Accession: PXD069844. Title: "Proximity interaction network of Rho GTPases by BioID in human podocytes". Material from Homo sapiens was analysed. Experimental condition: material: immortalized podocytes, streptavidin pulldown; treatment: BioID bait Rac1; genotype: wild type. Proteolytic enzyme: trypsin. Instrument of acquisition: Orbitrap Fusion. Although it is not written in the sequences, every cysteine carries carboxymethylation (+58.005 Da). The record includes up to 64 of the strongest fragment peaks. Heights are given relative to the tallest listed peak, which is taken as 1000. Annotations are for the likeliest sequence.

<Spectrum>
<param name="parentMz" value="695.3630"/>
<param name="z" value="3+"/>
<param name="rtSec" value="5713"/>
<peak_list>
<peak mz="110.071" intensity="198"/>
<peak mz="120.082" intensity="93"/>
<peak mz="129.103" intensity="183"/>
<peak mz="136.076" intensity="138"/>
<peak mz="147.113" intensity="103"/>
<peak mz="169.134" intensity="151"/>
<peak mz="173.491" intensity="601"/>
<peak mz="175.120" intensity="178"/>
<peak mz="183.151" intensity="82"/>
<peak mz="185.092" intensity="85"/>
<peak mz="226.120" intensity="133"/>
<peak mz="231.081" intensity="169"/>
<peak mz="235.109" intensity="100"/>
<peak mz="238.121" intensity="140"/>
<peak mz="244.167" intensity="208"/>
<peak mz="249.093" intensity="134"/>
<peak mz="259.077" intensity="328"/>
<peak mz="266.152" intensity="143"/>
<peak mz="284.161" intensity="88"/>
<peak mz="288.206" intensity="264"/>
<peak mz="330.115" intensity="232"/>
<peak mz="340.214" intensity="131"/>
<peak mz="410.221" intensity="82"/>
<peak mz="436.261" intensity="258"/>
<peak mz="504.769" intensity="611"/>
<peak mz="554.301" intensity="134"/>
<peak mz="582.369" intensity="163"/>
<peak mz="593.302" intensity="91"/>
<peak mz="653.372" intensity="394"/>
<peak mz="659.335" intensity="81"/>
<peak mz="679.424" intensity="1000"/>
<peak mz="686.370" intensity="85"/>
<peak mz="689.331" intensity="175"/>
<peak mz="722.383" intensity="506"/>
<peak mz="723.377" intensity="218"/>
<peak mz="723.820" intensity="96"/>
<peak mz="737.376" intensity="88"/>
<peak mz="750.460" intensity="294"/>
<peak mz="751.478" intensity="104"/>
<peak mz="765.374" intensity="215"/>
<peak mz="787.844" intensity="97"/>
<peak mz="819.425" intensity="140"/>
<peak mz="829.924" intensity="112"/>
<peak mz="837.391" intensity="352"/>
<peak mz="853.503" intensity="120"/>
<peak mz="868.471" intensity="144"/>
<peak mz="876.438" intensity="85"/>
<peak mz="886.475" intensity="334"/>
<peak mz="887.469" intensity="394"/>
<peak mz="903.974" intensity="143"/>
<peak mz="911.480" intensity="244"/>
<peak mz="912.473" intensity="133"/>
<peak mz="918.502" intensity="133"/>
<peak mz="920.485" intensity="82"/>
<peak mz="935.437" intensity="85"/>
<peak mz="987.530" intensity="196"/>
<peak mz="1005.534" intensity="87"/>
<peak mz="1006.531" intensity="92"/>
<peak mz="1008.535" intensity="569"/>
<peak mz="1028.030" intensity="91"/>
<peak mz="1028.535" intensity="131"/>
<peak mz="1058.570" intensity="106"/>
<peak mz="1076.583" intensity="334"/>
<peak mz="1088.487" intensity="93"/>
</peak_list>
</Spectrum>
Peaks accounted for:
- y6+, 679.42
- y9++, 504.77
- y9+, 1008.54
- b6+, 722.38
- b10+, 1076.58
- y7+, 750.46
- int(PPLQ), 436.26
- y8+, 911.48
- int(APC), 330.12
- y2+, 244.17
- b9-H2O+, 987.53
- y1-H2O+, 129.10
- y5+, 582.37
- int(APP), 266.15
- b7+, 819.43
- imm(Y), 136.08
- b8+, 918.50
- b17-NH3++, 912.47
- y6++, 340.21
- b10-H2O+, 1058.57
- y1+, 147.11
- b9+ isotope, 1006.53
- b9+, 1005.53
- b7++, 410.22
Candidate: KTYITDPVSAPCAPPLQPK [confident, 99%]
Theoretical neutral mass: 2083.0660 Da
Intensity explained: 48%
Backbone bonds with an ion: 11 of 18
Source protein: Lipoma-preferred partner (LPP, Q93052)
Residues: 353-371
Taxon: Homo sapiens
Precursor neutral mass: 2083.067 Da